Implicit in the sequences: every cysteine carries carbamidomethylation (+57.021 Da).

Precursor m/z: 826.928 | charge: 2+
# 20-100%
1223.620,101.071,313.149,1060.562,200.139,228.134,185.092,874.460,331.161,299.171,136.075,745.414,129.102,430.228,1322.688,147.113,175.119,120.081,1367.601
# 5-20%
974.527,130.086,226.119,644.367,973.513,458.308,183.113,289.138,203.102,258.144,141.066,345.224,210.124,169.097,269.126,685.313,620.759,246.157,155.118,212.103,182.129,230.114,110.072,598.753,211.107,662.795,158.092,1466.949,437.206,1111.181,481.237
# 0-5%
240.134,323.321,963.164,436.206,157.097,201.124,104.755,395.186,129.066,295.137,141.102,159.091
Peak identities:
* 101.07 = Q immonium
* 136.08 = Y immonium
* 158.09 = y1-NH3
* 175.12 = y1
* 185.09 = b2-H2O
* 200.14 = int(QV-CO)
* 203.10 = b2
* 212.10 = int(TQ-H2O)
* 228.13 = int(QV)
* 230.11 = int(TQ)
* 246.16 = y2
* 313.15 = b3-H2O
* 331.16 = b3
* 345.22 = y3
* 430.23 = b4
* 458.31 = y4
* 644.37 = y6
* 745.41 = y7
* 874.46 = y8
* 973.51 = y9
* 1060.56 = y10
* 1223.62 = y11
* 1322.69 = y12
Putative IDs:
1. TTQVYSVETGELVAR, high, 99%
Modified residues: none
Formula: C71H117N19O26
Intensity explained: 68%
Bonds covered: 12 of 14
Order taken from the database: G10-E11

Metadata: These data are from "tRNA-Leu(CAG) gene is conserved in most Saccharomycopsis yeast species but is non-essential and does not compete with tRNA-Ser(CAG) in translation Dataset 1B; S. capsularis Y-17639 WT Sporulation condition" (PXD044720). Origin (species): Saccharomycopsis capsularis. The study asks whether the conserved tRNA-Leu(CAG) gene in Saccharomycopsis yeasts contributes to translation of CUG codons as leucine, particularly in sporulation genes. This dataset holds proteomic peak lists from wild-type S. capsularis grown under sporulation conditions, used to detect the amino acid at CUG codon sites. Sample conditions: strain: Y-17639; genotype: wild type; material: cells; medium: YM agar; time: 24 days; condition: sporulation. Proteins were digested with trypsin. These spectra were measured on Q Exactive. The software merged each recognised isotope cluster into one peak at charge 1.